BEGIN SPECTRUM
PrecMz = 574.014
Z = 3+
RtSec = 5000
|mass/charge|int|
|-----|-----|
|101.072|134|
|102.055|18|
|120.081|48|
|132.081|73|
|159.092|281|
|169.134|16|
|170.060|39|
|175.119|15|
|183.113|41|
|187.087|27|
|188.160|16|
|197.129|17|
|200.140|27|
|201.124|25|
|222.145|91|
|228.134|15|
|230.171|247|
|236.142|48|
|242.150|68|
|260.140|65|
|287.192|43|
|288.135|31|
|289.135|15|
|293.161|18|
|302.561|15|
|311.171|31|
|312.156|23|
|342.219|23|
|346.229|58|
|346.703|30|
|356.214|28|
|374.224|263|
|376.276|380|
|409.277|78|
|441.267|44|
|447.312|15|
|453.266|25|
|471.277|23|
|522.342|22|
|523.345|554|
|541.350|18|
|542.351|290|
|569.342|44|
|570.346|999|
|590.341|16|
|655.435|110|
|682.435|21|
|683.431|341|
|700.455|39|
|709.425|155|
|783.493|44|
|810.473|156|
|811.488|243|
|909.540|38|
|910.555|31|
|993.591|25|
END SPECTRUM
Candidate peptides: {"[+229.1629]-GSPVIQVTWFK[+229.1629]": "very high, 99%"}
Mods: a TMT 6/10/11-plex tag on the N-terminus and a TMT 6/10/11-plex tag on K11 | Theoretical neutral mass: 1719.0125 Da | Explained intensity: 87% | Taxon: Mus musculus | Precursor neutral mass: 1719.020 Da | Residues the ladder does not order: none
Assigned peaks:
ion	m/z
Imm-Q	101.072
Imm-F	120.081
Imm-W	159.092
internal PV-CO	169.134
internal VT-H2O	183.113
internal PV	197.129
internal QV-CO	200.140
internal VT	201.124
internal QV	228.134
cleaved tag	230.171
internal IQ	242.150
internal TW-CO	260.140
b1	287.192
internal TW	288.135
a2	346.229
y3-NH3^2	346.703
b2-H2O	356.214
b2	374.224
y1	376.276
b3-H2O	453.266
b3	471.277
y2	523.345
a4	542.351
b4	570.346
a5	655.435
b5	683.431
y3	709.425
a6	783.493
y4	810.473
b6	811.488
y5	909.540
b7	910.555
b8-H2O	993.591

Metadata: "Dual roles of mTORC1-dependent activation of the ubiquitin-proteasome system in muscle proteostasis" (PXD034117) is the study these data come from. The sample was obtained from Mus musculus. Recorded for this sample: material: skeletal muscle. Proteins were subjected to digestion with trypsin. The instrument was Q Exactive HF.